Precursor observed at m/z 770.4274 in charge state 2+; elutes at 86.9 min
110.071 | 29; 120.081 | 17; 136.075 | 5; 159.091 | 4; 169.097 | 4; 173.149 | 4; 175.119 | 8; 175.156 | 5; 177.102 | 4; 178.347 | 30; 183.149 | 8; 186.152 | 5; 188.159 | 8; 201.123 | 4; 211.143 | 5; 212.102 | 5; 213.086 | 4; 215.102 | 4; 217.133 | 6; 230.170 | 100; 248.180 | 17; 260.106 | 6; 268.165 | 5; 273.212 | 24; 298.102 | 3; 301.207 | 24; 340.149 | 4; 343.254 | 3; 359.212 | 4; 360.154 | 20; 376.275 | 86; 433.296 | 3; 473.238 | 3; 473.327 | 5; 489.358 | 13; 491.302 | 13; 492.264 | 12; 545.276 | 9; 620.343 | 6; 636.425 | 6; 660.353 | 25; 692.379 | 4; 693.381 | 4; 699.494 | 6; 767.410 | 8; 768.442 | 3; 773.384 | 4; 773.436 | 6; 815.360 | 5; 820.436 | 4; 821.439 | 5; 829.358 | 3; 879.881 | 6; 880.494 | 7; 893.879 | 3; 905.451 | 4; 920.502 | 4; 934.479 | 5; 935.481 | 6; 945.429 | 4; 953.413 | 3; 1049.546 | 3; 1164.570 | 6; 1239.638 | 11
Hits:
1) [TMT6plex]-APFDLFEN[Deamidated]K[TMT6plex] (0.99)
Modified residues: a TMT 6/10/11-plex tag on the N-terminus, deamidation on N8 and a TMT 6/10/11-plex tag on K9; Explained intensity: 55%; Cleavages seen: 6 of 8; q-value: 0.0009; Measured neutral mass: 1538.840 Da; Order taken from the database: P2-D4
Peak labels: whole tag at 230.170 | y1 at 376.275 | b4 at 660.353 | a1 at 273.212 | b1 at 301.207 | internal PFD at 360.154 | F immonium at 120.081 | y2 at 491.302 | y8 at 1239.638 | y4 at 767.410 | y5 at 880.494 | b5 at 773.436 | y3 at 620.343 | b8 at 1164.570 | b6 at 920.502 | internal PFDL at 473.238 | b7 at 1049.546

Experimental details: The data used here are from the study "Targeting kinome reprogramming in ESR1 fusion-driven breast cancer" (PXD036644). The study's record names Homo sapiens and Mus musculus. The digest was prepared with trypsin. Instrument: LTQ Orbitrap; fragmentation: HCD.